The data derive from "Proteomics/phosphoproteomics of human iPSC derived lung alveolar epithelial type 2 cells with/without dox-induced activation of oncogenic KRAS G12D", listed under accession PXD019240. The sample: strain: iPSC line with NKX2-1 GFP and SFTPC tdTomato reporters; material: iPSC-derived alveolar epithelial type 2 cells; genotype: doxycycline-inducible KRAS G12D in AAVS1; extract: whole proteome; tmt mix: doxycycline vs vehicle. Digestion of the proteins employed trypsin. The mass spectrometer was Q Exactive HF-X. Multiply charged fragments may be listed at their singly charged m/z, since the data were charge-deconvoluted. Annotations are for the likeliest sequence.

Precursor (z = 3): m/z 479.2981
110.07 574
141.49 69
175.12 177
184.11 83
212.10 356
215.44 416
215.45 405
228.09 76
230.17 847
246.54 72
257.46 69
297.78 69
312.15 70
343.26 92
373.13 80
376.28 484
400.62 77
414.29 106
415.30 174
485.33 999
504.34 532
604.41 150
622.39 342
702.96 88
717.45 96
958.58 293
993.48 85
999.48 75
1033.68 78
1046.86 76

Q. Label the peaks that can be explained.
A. [(110.07, "imm H"), (184.11, "internal PN-CO"), (212.10, "internal PN"), (230.17, "whole tag"), (343.26, "b1+"), (376.28, "y1+"), (414.29, "b2+"), (485.33, "b3+"), (504.34, "y2+"), (622.39, "b4+"), (717.45, "y4+")]

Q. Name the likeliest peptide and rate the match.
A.
* [+229.1629]-IAAHPNVQK[+229.1629] (very high, 99%)

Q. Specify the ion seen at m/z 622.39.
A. The peak at m/z 622.39 is the ion b4+, which here means the first 4 residues (IAAH), charge 1+.

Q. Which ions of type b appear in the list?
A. b1, b2, b3 and b4.

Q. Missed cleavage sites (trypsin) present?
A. Zero.

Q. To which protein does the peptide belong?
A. Utrophin (UTRN, P46939), residues 2197 to 2205.